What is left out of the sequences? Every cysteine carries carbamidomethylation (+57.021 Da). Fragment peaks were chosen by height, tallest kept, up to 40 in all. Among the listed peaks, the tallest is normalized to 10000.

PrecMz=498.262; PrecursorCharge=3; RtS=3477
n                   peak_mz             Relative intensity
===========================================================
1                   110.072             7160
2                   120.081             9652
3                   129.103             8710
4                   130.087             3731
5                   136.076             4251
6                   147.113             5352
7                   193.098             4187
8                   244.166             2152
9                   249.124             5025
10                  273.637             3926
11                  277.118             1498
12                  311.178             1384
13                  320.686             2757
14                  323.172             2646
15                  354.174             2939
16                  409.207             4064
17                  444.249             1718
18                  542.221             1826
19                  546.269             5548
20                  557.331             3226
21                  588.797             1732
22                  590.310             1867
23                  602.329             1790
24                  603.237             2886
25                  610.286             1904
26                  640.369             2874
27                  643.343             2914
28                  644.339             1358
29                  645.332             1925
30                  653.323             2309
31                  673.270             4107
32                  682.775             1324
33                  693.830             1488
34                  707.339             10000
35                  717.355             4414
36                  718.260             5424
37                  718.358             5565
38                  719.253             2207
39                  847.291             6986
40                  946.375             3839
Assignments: 147.113 is y(1) +K, 610.286 is y(5), 707.339 is y(6) +P, 354.174 is y(6)++, 444.249 is b(4), 557.331 is b(5) +L, 129.103 is y(1)-H2O, 130.087 is y(1)-NH3, 643.343 is y(6)-CH4SO, 640.369 is b(6)-H2O, 320.686 is b(6)-H2O++
ID: KLDSLTQPSQM[Oxidation]TK - 90%
Molecular formula: C62H109N17O23S
Monoisotopic mass: 1491.7603 Da
Bond coverage: 5 of 12
Protein: DNA-directed RNA polymerase I subunit RPA49 (RPA49, Q01080)
Position in protein: 246-258
Order not fixed by the main ion series: K1-S4, T6-Q7, S9-T12
Looks chimeric with: SREDDDEVHFDK (3+, m/z 497.88): 409.207 is y(3), 546.269 is y(4), 603.237 is b(5), 645.332 is y(5), 946.375 is b(8)

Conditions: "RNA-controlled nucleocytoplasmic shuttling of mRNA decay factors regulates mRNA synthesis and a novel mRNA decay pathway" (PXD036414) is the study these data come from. Taxonomy: Saccharomyces cerevisiae. Sample details: treatment: anti-FLAG pull-down (bait Xrn1-FLAG); extract: SDS-PAGE in-gel tryptic digest. Proteins were subjected to digestion with trypsin. The mass spectrometer used was Q Exactive, with HCD as the fragmentation method.